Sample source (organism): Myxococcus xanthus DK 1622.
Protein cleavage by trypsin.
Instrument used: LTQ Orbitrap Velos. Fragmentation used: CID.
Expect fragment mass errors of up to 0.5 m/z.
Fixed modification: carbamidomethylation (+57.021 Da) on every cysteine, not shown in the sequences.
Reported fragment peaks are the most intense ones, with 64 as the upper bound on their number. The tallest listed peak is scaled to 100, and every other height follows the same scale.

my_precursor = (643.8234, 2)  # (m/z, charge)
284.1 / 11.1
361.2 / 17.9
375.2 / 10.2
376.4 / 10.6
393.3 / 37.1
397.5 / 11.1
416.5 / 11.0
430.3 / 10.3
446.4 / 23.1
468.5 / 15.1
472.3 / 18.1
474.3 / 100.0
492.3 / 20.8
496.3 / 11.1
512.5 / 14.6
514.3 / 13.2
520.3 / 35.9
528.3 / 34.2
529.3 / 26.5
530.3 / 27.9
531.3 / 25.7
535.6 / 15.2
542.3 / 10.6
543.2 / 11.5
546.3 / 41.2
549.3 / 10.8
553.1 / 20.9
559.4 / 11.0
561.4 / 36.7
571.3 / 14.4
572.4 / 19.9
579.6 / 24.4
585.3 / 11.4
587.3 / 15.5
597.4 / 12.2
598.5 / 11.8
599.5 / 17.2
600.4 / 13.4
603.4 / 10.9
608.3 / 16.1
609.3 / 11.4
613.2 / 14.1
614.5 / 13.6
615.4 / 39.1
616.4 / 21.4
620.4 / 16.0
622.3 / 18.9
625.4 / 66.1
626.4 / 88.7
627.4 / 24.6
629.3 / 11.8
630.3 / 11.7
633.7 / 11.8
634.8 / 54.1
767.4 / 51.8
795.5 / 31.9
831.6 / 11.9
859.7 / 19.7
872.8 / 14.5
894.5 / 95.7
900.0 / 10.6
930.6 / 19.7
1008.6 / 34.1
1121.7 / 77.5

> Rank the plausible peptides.
VDAAYQFVNLF - 99%

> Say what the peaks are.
[(393.3, "y3"), (492.3, "y4"), (767.4, "y6"), (930.6, "y7"), (520.3, "b5"), (795.5, "b7"), (894.5, "b8"), (1008.6, "b9"), (1121.7, "b10"), (474.3, "y4-18"), (634.8, "precursor-18^2+")]

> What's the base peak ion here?
The peak at m/z 474.3 comes from y4-18, that is, the last 4 residues (VNLF), charge 1+ after loss of water.

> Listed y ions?
y3, y4, y6 and y7.